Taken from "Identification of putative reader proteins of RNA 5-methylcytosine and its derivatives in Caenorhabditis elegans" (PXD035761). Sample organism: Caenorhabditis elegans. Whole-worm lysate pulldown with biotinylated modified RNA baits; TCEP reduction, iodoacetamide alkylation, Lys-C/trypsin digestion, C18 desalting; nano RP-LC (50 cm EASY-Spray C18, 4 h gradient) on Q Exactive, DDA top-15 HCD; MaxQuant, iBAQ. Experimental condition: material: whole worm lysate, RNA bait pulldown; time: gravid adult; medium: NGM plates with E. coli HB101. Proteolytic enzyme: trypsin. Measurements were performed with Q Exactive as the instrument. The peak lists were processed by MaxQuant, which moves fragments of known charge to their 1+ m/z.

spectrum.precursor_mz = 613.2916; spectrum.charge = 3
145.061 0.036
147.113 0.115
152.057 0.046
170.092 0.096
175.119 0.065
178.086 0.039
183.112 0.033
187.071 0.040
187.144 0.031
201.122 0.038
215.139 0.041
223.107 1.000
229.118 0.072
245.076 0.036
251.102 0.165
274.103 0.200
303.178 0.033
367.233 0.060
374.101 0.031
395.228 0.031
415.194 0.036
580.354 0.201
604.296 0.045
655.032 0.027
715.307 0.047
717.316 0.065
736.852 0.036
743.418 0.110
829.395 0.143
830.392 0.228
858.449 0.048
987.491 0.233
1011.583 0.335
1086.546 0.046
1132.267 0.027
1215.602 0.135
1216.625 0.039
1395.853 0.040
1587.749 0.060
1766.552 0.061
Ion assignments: 145.06 = int. SG | 147.11 = y1 | 187.07 = int. GE | 201.12 = int. EV-28 | 223.11 = a2 | 229.12 = int. EV | 245.08 = int. ED | 251.10 = b2 | 274.10 = int. SGE | 580.35 = y5 | 743.42 = y6 | 858.45 = y7 | 987.49 = y8 | 1086.55 = y9 | 1215.60 = y10 | 1587.75 = y14
Likeliest peptide: SYSGEVEVEDYPRPT[-18.0106]K [80%]; alternatively other [20%]